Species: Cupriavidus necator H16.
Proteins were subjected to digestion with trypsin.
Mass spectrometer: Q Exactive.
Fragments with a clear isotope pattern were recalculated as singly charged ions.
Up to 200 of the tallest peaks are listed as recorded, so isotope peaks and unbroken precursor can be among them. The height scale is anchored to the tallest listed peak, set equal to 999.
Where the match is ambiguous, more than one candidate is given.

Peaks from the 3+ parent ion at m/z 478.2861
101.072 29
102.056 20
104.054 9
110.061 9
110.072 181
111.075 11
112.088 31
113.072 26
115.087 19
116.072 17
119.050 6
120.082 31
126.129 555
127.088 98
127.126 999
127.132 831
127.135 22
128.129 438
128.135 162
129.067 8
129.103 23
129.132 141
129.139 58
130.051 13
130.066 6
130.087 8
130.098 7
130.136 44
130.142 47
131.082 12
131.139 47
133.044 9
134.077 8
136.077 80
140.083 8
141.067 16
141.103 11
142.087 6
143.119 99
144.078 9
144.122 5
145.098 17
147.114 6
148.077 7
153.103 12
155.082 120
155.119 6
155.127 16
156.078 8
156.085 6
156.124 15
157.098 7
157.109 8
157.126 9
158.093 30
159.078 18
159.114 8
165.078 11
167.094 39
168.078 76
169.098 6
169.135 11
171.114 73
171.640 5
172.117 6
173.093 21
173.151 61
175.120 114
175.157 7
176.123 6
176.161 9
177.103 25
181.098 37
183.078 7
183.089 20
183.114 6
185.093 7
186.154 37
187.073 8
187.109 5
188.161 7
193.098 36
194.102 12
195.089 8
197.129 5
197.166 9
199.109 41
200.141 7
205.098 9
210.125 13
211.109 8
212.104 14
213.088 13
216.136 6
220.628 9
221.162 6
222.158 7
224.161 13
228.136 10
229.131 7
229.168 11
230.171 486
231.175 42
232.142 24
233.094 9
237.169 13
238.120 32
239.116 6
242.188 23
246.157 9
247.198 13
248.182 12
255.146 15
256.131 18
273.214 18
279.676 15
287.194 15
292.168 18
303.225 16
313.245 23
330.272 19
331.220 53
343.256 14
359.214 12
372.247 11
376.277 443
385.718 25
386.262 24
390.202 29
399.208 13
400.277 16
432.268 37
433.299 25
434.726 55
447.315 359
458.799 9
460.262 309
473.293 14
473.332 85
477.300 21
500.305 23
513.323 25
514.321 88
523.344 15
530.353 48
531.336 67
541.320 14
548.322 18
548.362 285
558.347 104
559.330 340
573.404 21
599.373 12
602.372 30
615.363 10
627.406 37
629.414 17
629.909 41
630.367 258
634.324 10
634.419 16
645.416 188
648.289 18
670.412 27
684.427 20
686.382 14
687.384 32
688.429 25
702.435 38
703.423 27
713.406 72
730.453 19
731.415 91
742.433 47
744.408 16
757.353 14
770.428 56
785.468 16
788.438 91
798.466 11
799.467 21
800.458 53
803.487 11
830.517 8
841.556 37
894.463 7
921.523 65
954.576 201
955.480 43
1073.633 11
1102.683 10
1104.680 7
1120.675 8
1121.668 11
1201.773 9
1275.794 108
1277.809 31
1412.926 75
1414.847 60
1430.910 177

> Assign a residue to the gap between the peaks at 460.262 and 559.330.
The spacing of 99.068 matches valine (V), whose residue mass is 99.068.

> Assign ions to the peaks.
imm E (102.056) | reporter ion (126.129) | int. GP-CO (127.088) | reporter ion (127.126) | reporter ion (127.132) | reporter ion (127.135) | reporter ion (128.129) | reporter ion (128.135) | reporter ion (129.132) | reporter ion (129.139) | reporter ion (130.136) | reporter ion (130.142) | int. TG-CO (131.082) | reporter ion (131.139) | int. TG-H2O (141.067) | int. VA-CO (143.119) | int. VA-CO M+1 (144.122) | int. AT-CO (145.098) | int. GP (155.082) | int. TG (159.078) | int. VA (171.114) | int. VA M+1 (172.117) | int. AT (173.093) | int. PT-H2O (181.098) | int. PT (199.109) | y2++ (224.161) | tag ion (230.171) | tag ion M+1 (231.175) | int. TGP-H2O (238.120) | int. TGP (256.131) | a1 (303.225) | b1 (331.220) | y1 (376.277) | a2 (432.268) | y2 (447.315) | b2 (460.262) | y3-H2O (530.353) | a3 (531.336) | b3-H2O (541.320) | y3 (548.362) | b3 (559.330) | a4 (602.372) | y4-H2O (627.406) | b4 (630.367) | y4 (645.416) | y5-H2O (684.427) | y5 (702.435) | a5 (703.423) | b5-H2O (713.406) | b5 (731.415) | b6-H2O (770.428) | y6-H2O (785.468) | b6 (788.438) | y6 (803.487)

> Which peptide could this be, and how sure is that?
[TMT6plex]-TEVATGPTAK[TMT6plex] - 99%

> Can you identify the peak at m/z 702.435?
m/z 702.435 is assigned as y5, that is, the last 5 residues (GPTAK), charge 1+.

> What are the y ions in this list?
y1, y2, y3, y4, y5 and y6.